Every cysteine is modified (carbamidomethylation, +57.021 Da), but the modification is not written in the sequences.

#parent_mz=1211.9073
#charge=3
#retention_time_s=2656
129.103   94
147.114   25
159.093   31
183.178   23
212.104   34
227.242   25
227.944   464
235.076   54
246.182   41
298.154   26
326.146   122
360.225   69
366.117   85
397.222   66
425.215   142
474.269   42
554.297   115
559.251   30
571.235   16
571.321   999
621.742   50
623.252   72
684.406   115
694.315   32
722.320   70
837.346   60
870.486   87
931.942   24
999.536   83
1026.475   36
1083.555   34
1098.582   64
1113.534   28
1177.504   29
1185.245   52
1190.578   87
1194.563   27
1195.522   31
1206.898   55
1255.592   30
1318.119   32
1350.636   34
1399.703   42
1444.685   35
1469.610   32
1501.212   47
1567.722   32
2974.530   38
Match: M(+15.99)SMKEVDEQM(+15.99)LNVQNKNSSYFVEWIPNNVK (prob. 90%); MSM(+15.99)KEVDEQM(+15.99)LNVQNKNSSYFVEWIPNNVK (prob. 10%)
Mods: oxidation on M1 and oxidation on M10
Elemental formula: C157H245N41O52S3
Error: +1.4 ppm
Intensity explained: 67%
Bonds covered: 15 of 29
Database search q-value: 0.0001
Order not fixed by the main ion series: M1-S2, K4-E5, E8-N12, V13-N17, S18-V22
Assigned peaks for the first candidate: 147.11 y1, 246.18 y2, 360.23 y3, 474.27 y4, 571.32 y5, 684.41 y6, 870.49 y7, 999.54 y8, 1083.56 y18(2+), 235.08 b2, 366.12 b3, 623.25 b5, 722.32 b6, 837.35 b7, 1026.48 b17(2+), 1318.12 b22(2+), 129.10 y1-H2O, 554.30 y5-NH3, 1190.58 precursor-CH4SO(3+), 212.10 int. PN, 326.15 int. PNN, 397.22 int. WIP, 425.22 int. PNNV, 159.09 immonium W

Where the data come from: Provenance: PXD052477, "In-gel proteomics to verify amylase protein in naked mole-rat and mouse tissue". The study's record names Mus musculus and Heterocephalus glaber. Sample conditions: extract: in-gel tryptic digest. The protease used was trypsin. Measured on Orbitrap Exploris 480 (HCD).